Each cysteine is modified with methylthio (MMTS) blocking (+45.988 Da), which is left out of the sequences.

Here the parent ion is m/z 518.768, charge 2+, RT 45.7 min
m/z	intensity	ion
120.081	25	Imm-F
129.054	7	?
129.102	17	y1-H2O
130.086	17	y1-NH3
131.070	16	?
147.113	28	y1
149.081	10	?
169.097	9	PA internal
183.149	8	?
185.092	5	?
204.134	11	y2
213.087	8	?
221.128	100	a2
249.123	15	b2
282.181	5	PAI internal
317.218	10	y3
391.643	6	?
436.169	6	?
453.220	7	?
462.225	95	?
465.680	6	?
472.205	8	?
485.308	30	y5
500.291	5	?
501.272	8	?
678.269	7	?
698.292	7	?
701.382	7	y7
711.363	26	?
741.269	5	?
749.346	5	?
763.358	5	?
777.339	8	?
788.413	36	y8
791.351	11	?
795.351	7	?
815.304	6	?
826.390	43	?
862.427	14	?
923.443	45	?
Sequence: TFSSEPAIGK - 0.99
Mods: none
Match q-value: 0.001
Neutral mass: 1035.521 Da

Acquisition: Source organism: Marchantia polymorpha. Enzyme: trypsin. Peptides were fragmented with HCD and the spectra were recorded on Orbitrap Exploris 480.